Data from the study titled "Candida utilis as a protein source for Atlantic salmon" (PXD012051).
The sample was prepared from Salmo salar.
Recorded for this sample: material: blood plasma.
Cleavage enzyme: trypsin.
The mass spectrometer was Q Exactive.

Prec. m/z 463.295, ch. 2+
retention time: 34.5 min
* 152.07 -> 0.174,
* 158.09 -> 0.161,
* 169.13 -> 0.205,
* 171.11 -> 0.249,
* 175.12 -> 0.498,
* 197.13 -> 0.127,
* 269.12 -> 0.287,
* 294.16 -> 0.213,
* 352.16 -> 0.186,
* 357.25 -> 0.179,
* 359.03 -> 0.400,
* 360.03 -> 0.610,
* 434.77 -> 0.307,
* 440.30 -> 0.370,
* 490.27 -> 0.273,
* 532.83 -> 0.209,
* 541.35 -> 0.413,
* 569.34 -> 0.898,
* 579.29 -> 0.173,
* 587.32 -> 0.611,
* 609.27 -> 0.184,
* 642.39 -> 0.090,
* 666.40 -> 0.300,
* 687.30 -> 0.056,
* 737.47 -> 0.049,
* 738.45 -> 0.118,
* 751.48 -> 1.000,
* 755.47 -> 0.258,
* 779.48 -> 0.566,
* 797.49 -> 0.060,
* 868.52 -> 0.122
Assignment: GLIREPLK
Estimated confidence: 99%
Alternative assignments: none in contention
Modifications: none; Matched intensity: 48%; Cleavages seen: 6 of 7; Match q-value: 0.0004; Protein: Heparin cofactor 2 (LOC106580206, A0A1S3NM66); Position in protein: 286-293; Organism: Salmo salar; Measured neutral mass: 924.575 Da; Order not fixed by the main ion series: G1-L2
Annotated peaks:
- 171.11: b2
- 357.25: y3
- 440.30: b4
- 541.35: a5
- 569.34: b5
- 642.39: y5
- 666.40: b6
- 737.47: y6-H2O
- 738.45: y6-NH3
- 751.48: a7
- 755.47: y6
- 779.48: b7